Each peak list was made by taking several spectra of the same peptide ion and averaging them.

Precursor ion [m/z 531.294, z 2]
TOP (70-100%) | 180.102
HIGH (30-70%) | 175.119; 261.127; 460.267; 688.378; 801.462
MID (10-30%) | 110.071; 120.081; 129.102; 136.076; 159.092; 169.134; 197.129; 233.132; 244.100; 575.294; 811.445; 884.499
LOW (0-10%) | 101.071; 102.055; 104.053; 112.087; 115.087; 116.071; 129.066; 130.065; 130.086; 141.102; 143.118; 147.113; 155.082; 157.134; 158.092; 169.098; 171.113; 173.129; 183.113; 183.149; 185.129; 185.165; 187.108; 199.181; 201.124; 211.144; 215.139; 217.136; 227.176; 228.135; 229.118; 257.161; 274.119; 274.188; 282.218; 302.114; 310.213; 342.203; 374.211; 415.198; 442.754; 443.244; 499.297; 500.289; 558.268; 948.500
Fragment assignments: 175.119 y1; 274.188 y2; 460.267 y3; 575.294 y4; 688.378 y5; 801.462 y6; 948.500 y7; 261.127 b2; 374.211 b3; 158.092 y1-NH3; 257.161 y2-NH3; 443.244 y3-NH3; 558.268 y4-NH3; 884.499 y7-CH4SO; 197.129 b2-CH4SO; 310.213 b3-CH4SO; 233.132 a2; 499.297 parent-CH4SO(2+); 199.181 internal II-CO; 201.124 internal ID-CO; 227.176 internal II; 229.118 internal ID; 274.119 internal DW-CO; 302.114 internal DW; 342.203 internal IID; 415.198 internal IDW; 104.053 imm(M); 112.087 imm(R-NH3); 159.092 imm(W)
Ranked matches:
1. LM[+15.9949]IIDWVR (99%)
Bonds covered: 7 of 7; Source protein: Peptidase B (pepB, P37095); Residues: 104-111; Order taken from the database: none

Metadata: Material from Escherichia coli was analysed. Spectra were acquired by HCD fragmentation.